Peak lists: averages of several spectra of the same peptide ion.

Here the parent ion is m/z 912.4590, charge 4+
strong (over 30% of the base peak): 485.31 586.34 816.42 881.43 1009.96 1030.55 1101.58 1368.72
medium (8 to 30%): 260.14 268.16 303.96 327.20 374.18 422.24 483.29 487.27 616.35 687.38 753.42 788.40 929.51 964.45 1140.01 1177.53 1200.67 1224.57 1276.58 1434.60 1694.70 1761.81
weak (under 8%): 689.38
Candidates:
1) MKNIVPDYRLDMVGEPC(+57.02)PYPAVATLEAMPQLK - secure, 99%
Modifications: carbamidomethylation on C17
Formula: C162H260N40O47S4
Source protein: Putative sulfur carrier protein YedF (yedF, P0AA31)
Protein positions: 1-32
What each peak is:
260.14,b2
268.16,internal PAV
327.20,internal NIV
374.18,b3
485.31,y4
487.27,b4
586.34,b5
616.35,y5
687.38,y6
788.40,b13 2+
816.42,y7
881.43,b15 2+
929.51,y8
1009.96,b17 2+
1030.55,y9
1101.58,y10
1140.01,b19 2+
1200.67,y11
1368.72,y13
1761.81,b15

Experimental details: The sample was sourced from Escherichia coli. The fragmentation method was HCD.